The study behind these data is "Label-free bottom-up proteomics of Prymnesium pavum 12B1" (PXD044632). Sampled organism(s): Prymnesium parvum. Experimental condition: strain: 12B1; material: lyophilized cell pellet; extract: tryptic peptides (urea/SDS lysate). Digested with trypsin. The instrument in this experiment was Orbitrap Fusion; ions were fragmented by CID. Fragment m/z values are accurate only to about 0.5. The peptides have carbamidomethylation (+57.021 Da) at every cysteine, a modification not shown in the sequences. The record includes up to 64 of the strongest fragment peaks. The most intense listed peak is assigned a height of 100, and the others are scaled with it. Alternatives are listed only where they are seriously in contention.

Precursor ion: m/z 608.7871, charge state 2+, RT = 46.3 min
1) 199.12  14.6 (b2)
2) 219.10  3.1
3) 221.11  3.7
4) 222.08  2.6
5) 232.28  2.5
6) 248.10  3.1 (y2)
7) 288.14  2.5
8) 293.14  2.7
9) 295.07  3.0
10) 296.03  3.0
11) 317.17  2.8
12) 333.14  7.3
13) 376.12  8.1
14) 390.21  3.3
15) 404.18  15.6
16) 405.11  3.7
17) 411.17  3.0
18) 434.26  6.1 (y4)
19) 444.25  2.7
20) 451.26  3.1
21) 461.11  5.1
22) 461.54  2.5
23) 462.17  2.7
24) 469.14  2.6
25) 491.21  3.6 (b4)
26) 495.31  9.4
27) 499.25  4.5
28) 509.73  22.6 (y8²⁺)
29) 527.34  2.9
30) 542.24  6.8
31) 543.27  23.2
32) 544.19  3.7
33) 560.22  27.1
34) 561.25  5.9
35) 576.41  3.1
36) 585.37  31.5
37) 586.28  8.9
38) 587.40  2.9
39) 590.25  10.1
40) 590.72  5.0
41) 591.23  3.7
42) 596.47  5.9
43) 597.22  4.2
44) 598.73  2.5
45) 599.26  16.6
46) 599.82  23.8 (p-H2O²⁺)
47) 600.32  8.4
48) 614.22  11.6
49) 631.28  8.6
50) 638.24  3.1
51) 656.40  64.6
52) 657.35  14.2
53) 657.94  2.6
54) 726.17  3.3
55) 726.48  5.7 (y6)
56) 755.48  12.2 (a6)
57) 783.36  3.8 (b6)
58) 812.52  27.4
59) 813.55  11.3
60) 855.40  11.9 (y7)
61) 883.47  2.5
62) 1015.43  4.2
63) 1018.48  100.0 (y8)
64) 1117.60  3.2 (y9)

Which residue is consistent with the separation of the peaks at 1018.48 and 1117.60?
The step is 99.12; valine (V) has residue mass 99.07 and matches it.

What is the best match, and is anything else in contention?
  VVYEEYDATK (99%)

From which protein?
Proteasome subunit alpha type (AB1Y20_010952, A0AB34IQR0), residues 223 to 232.

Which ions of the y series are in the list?
y2, y4, y6, y7, y8 and y9.